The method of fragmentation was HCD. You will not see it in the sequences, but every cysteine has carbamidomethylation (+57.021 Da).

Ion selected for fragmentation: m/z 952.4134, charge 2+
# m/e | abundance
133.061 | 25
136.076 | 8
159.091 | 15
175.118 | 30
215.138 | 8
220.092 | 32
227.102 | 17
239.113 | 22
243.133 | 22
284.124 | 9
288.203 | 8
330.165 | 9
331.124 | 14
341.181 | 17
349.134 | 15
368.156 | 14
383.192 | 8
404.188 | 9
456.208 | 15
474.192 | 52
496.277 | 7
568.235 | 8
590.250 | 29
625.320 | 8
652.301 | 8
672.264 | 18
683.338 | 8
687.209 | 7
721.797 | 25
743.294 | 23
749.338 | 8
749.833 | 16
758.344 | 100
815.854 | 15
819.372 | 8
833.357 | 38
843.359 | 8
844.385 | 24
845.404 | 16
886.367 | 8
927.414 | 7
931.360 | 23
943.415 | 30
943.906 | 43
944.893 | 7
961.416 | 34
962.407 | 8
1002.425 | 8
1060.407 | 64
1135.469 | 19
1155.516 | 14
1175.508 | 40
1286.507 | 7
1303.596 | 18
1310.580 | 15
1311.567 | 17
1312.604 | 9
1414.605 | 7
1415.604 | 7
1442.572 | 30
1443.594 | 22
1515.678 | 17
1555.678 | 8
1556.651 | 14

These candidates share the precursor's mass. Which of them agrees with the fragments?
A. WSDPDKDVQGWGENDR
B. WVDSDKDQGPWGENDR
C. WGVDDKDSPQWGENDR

The answer is A. b and y ions that find a matching peak: 12 for A, 3 for B and 3 for C.

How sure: 99%
Fragment ions: 159.091 imm. W, 175.118 y1, 341.181 internal PDK, 404.188 y3, 456.208 internal DPDK, 590.250 y5, 652.301 y11++, 683.338 internal PDKDVQ, 749.338 y13-H2O++, 749.833 y13-NH3++, 758.344 y13++, 815.854 y14++, 833.357 y7, 943.415 b8, 943.906 parent-NH3++, 961.416 y8, 1175.508 y10, 1303.596 y11, 1515.678 y13